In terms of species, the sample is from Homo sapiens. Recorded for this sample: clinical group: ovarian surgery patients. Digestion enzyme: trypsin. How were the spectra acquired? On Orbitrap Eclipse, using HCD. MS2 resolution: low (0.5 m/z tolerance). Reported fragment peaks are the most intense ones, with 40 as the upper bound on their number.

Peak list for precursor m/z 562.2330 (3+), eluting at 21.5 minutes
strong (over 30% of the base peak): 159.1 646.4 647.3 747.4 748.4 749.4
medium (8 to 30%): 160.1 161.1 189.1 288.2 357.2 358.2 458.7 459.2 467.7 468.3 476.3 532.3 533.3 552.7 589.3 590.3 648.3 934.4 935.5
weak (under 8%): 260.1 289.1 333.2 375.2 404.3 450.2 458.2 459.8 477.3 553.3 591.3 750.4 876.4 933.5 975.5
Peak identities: 288.2: y2 +LR, 476.3: y4 +ST, 375.2: y7^2 +TTA, 748.4: y13^2, 458.2: y4-H2O, 459.2: y4-NH3
Plausible peptides:
1. (+42.01)-M(+15.99)EDDEEETTASTLR (90%)
Mods: acetylation on the N-terminus and oxidation on M1
Monoisotopic mass: 1683.6781 Da
Error: -0.6 ppm
Matched intensity: 20%
Bond coverage: 4 of 13
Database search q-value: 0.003
From protein: Cilia- and flagella-associated protein 90 (CFAP90, A4QMS7)
Residues: 1-14
Protein's organism: Homo sapiens
Precursor neutral mass: 1683.677 Da